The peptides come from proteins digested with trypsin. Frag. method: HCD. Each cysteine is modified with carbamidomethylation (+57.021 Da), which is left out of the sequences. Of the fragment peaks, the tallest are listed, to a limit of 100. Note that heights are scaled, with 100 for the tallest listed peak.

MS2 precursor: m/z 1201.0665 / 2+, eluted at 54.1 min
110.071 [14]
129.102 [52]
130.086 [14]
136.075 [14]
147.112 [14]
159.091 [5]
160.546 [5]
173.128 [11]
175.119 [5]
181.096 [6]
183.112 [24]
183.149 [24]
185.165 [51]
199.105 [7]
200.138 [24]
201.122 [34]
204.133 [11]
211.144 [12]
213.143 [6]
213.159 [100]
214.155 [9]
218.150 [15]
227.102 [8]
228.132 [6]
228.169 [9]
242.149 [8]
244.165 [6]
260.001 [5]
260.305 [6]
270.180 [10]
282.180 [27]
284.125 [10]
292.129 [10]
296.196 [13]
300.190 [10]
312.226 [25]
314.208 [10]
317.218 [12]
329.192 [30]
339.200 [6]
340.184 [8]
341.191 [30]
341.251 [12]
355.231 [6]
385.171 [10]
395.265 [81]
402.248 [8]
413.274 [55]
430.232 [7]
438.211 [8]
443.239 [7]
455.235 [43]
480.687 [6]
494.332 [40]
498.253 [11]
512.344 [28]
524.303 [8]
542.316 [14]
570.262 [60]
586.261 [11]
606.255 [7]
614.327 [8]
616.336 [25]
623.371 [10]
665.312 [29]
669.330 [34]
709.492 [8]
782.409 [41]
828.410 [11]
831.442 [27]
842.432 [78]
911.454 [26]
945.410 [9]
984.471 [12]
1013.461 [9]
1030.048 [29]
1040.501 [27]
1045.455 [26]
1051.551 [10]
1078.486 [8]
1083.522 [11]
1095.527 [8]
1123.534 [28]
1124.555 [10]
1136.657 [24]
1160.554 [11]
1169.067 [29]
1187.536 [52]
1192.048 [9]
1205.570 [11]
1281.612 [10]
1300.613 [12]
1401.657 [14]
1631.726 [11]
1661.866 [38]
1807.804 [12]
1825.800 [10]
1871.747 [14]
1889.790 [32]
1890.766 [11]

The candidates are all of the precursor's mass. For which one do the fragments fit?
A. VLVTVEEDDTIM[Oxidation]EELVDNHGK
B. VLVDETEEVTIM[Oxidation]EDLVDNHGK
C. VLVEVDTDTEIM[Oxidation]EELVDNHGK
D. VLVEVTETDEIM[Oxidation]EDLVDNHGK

The answer is A. Number of matched b and y ions: 20 for A, 10 for B, 14 for C and 11 for D.

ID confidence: 90%
Fragment assignments:
  147.112 y1
  204.133 y2
  341.191 y3
  455.235 y4
  570.262 y5
  669.330 y6
  782.409 y7
  911.454 y8
  1040.501 y9
  1187.536 y10
  1300.613 y11
  1401.657 y12
  1631.726 y14
  1889.790 y16
  945.410 y16++
  1045.455 y18++
  213.159 b2
  312.226 b3
  413.274 b4
  512.344 b5
  129.102 y1-H2O
  130.086 y1-NH3
  438.211 y4-NH3
  1123.534 y10-CH4SO
  1825.800 y16-CH4SO
  1013.461 y18-CH4SO++
  395.265 b4-H2O
  494.332 b5-H2O
  623.371 b6-H2O
  1083.522 b10-H2O
  185.165 a2
  1169.067 prec-CH4SO++
  1192.048 prec-H2O++
  173.128 internal-VT-CO
  183.112 internal-VT-H2O
  201.122 internal-VT
  282.180 internal-VTV-H2O
  296.196 internal-LVT-H2O
  300.190 internal-VTV
  314.208 internal-LVT
  110.071 H immonium